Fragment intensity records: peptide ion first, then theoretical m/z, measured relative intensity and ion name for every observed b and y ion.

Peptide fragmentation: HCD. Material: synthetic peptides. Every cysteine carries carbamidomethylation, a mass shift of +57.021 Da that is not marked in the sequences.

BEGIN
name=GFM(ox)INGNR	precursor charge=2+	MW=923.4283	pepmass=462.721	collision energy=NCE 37
m/e & Abundance & Ion \\
175.1190 & 29.0 & y1 \\
205.0972 & 40.0 & b2 \\
289.1619 & 3.0 & y2 \\
346.1833 & 33.0 & y3 \\
352.1326 & 15.0 & b3 \\
460.2263 & 95.0 & y4 \\
573.3104 & 100.0 & y5 \\
720.3458 & 13.0 & y6 \\
END

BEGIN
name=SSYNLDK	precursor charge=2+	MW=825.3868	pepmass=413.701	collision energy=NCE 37
m/e & Abundance & Ion \\
147.1128 & 47.0 & y1 \\
175.0713 & 28.0 & b2 \\
262.1397 & 100.0 & y2 \\
375.2238 & 44.0 & y3 \\
489.2667 & 41.0 & y4 \\
652.3301 & 23.0 & y5 \\
739.3621 & 8.0 & y6 \\
END

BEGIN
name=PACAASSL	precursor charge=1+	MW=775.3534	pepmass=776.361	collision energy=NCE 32
m/e & Abundance & Ion \\
169.0972 & 17.0 & b2 \\
219.1339 & 6.0 & y2 \\
329.1278 & 100.0 & b3 \\
400.1649 & 86.0 & b4 \\
471.2020 & 60.0 & b5 \\
558.2341 & 21.0 & b6 \\
608.2708 & 7.0 & y6 \\
645.2661 & 6.0 & b7 \\
END

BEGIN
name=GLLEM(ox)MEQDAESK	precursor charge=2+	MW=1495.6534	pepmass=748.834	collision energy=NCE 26
m/e & Abundance & Ion \\
147.1128 & 13.0 & y1 \\
171.1128 & 32.0 & b2 \\
234.1448 & 57.0 & y2 \\
284.1969 & 50.0 & b3 \\
363.1874 & 21.0 & y3 \\
413.2395 & 20.0 & b4 \\
434.2245 & 27.0 & y4 \\
469.2002 & 3.0 & y8++ \\
542.7179 & 29.0 & y9++ \\
549.2515 & 34.0 & y5 \\
560.2748 & 15.0 & b5 \\
607.2392 & 34.0 & y10++ \\
663.7812 & 94.0 & y11++ \\
677.3101 & 42.0 & y6 \\
691.3154 & 14.0 & b6 \\
720.3232 & 7.0 & y12++ \\
806.3527 & 62.0 & y7 \\
820.3579 & 8.0 & b7 \\
937.3931 & 92.0 & y8 \\
948.4165 & 8.0 & b8 \\
1063.4435 & 6.0 & b9 \\
1084.4286 & 100.0 & y9 \\
1134.4806 & 8.0 & b10 \\
1213.4712 & 90.0 & y10 \\
1263.5232 & 13.0 & b11 \\
1326.5552 & 23.0 & y11 \\
1350.5552 & 4.0 & b12 \\
END

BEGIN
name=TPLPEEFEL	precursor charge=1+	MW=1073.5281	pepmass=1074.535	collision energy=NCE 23
m/e & Abundance & Ion \\
199.1077 & 1.0 & b2 \\
312.1918 & 2.0 & b3 \\
409.2445 & 2.0 & b4 \\
538.2871 & 7.0 & b5 \\
667.3297 & 23.0 & b6 \\
763.3509 & 100.0 & y6 \\
814.3981 & 26.0 & b7 \\
876.4349 & 18.0 & y7 \\
943.4407 & 42.0 & b8 \\
973.4877 & 5.0 & y8 \\
END

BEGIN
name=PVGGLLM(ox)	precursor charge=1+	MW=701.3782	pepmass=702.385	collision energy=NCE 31
m/e & Abundance & Ion \\
166.0532 & 28.0 & y1 \\
197.1284 & 15.0 & b2 \\
254.1499 & 16.0 & b3 \\
279.1373 & 47.0 & y2 \\
311.1714 & 49.0 & b4 \\
424.2554 & 100.0 & b5 \\
506.2643 & 21.0 & y5 \\
537.3395 & 44.0 & b6 \\
605.3327 & 12.0 & y6 \\
END

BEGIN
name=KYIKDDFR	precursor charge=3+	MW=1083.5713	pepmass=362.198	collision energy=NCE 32
m/e & Abundance & Ion \\
175.1190 & 17.0 & y1 \\
292.1656 & 4.0 & b2 \\
322.1874 & 100.0 & y2 \\
340.6718 & 6.0 & y5++ \\
397.2138 & 5.0 & y6++ \\
405.2496 & 4.0 & b3 \\
437.2143 & 22.0 & y3 \\
478.7455 & 4.0 & y7++ \\
552.2413 & 31.0 & y4 \\
680.3362 & 47.0 & y5 \\
793.4203 & 12.0 & y6 \\
END

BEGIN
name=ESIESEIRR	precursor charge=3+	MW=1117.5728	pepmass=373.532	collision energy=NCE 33
m/e & Abundance & Ion \\
175.1190 & 34.0 & y1 \\
217.0819 & 6.0 & b2 \\
222.6557 & 23.0 & y3++ \\
287.1770 & 3.0 & y4++ \\
330.6930 & 56.0 & y5++ \\
395.2143 & 100.0 & y6++ \\
444.3041 & 3.0 & y3 \\
451.7563 & 27.0 & y7++ \\
495.2724 & 12.0 & y8++ \\
573.3467 & 2.0 & y4 \\
660.3787 & 4.0 & y5 \\
789.4213 & 4.0 & y6 \\
END